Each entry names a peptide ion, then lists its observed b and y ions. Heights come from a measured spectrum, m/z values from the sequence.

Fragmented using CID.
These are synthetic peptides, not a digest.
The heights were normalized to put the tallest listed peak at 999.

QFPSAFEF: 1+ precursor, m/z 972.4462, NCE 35
442.197	30 <y3>
460.219	10 <b4>
513.234	40 <y4>
531.256	70 <b5>
678.325	160 <b6>
697.319	999 <y6>
807.367	240 <b7>
844.388	30 <y7>

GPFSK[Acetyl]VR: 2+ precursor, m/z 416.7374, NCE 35
155.081	200 <b2>
175.119	120 <y1>
274.187	549 <y2>
302.150	300 <b3>
339.700	360 <y5^2+>
388.227	210 <y6^2+>
389.182	120 <b4>
444.293	300 <y3>
531.325	999 <y4>
559.287	180 <b5>
658.356	110 <b6>
678.393	689 <y5>

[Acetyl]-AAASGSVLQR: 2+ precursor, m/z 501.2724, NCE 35
175.119	450 <y1>
185.092	200 <b2>
256.129	440 <b3>
301.685	40 <y5^2+>
303.178	500 <y2>
330.195	70 <y6^2+>
343.161	400 <b4>
373.711	669 <y7^2+>
400.183	280 <b5>
409.230	90 <y8^2+>
416.262	999 <y3>
444.749	410 <y9^2+>
487.215	949 <b6>
515.330	430 <y4>
586.283	969 <b7>
602.362	410 <y5>
659.383	659 <y6>
699.367	619 <b8>
746.416	649 <y7>
817.453	60 <y8>
827.426	200 <b9>
888.490	10 <y9>

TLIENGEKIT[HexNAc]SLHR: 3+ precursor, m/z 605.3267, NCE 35
215.139	80 <b2>
312.178	20 <y2>
328.223	20 <b3>
425.262	20 <y3>
457.266	30 <b4>
512.294	40 <y4>
529.304	30 <y7^2+>
571.309	10 <b5>
593.825	30 <y8^2+>
622.336	40 <y9^2+>
679.357	90 <y10^2+>
743.878	140 <y11^2+>
757.373	10 <b7>
800.420	999 <y12^2+>
816.421	30 <y5>
820.430	30 <b13^2+>
885.468	20 <b8>
998.552	10 <b9>

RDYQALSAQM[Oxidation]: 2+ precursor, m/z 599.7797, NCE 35
294.112	220 <y2>
365.149	200 <y3>
417.709	30 <b7^2+>
435.199	80 <b3>
452.181	569 <y4>
453.227	110 <b8^2+>
517.257	70 <b9^2+>
563.257	50 <b4>
565.265	310 <y5>
634.294	340 <b5>
747.378	999 <b6>
764.361	20 <y7>
834.410	460 <b7>
905.448	579 <b8>
1033.506	579 <b9>

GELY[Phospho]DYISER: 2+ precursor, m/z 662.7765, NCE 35
300.155	50 <b3>
304.162	60 <y2>
391.194	659 <y3>
391.688	60 <y6^2+>
504.278	200 <y4>
543.185	140 <b4>
569.744	999 <y8^2+>
634.266	120 <y9^2+>
667.341	20 <y5>
782.368	210 <y6>
821.275	140 <b6>
934.359	450 <b7>
1021.391	40 <b8>
1025.398	350 <y7>
1138.482	100 <y8>
1150.434	40 <b9>

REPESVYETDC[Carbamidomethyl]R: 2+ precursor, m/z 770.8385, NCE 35
286.151	30 <b2>
335.150	609 <y2>
512.246	60 <b4>
551.224	70 <y4>
599.278	10 <b5>
680.267	10 <y5>
698.347	40 <b6>
843.330	20 <y6>
861.410	30 <b7>
942.399	10 <y7>
990.453	110 <b8>
1029.431	80 <y8>
1091.500	20 <b9>
1206.527	999 <b10>
1255.526	110 <y10>
1366.558	30 <b11>
1384.568	40 <y11>

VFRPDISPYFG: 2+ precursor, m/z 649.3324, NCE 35
223.108	60 <y2>
403.245	60 <b3>
408.224	10 <b7^2+>
456.751	20 <b8^2+>
483.224	200 <y4>
538.282	110 <b9^2+>
570.256	130 <y5>
611.816	999 <b10^2+>
615.325	30 <b5>
728.409	160 <b6>
815.441	260 <b7>
895.420	70 <y8>
1051.521	20 <y9>
1075.557	230 <b9>

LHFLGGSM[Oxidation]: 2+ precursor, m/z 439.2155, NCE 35
166.053	559 <y1>
251.150	290 <b2>
253.085	300 <y2>
310.107	220 <y3>
356.692	40 <b7^2+>
367.128	939 <y4>
382.673	20 <y7^2+>
398.219	509 <b3>
480.212	170 <y5>
511.303	999 <b4>
568.324	330 <b5>
625.346	500 <b6>
627.281	260 <y6>
712.378	809 <b7>
764.340	20 <y7>